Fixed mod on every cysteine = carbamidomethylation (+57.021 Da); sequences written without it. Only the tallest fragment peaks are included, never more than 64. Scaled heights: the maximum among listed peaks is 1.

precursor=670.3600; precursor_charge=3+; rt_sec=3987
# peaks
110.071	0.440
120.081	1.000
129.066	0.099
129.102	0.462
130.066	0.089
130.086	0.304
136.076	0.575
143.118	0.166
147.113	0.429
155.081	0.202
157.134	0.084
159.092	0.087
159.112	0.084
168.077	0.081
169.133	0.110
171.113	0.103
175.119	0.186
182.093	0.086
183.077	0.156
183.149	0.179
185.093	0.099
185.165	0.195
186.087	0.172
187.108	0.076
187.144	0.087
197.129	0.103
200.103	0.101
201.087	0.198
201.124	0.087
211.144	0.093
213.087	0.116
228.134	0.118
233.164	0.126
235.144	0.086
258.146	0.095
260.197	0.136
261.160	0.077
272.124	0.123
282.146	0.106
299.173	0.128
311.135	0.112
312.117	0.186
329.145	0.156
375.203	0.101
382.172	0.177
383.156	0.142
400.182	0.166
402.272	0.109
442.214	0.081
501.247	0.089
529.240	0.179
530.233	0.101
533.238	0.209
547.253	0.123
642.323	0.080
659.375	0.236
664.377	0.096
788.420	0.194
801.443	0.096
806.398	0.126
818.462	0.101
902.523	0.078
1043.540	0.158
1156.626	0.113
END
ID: QGIPLCALINQHFSALAR
Est. probability: 0.90
Modified residues: only the fixed ones
Molecular formula: C89H145N27O24S
Mass error: -4.7 ppm
Share of listed intensity explained: 25%
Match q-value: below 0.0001
Taxon: Oryctolagus cuniculus
Neutral mass: 2008.058 Da
Order not fixed by the main ion series: Q1-G2, P4-L8, N10-Q11, F13-A17
Labelled peaks:
110.07: H immonium
120.08: F immonium
168.08: b2-H2O
175.12: y1
186.09: b2
282.15: b3-NH3
299.17: b3
442.21: int PLCA
664.38: y6
801.44: y7
1043.54: y9
1156.63: y10

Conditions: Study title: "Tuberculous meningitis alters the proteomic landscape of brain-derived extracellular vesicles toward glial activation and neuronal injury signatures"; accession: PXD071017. The sample was taken from Oryctolagus cuniculus. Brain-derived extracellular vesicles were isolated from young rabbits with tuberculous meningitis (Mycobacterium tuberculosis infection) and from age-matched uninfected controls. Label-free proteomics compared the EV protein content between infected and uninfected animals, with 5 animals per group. Experimental condition: material: brain-derived extracellular vesicles. Peptides were produced with trypsin as the protease. Measurements were performed with Orbitrap Exploris 240 as the instrument.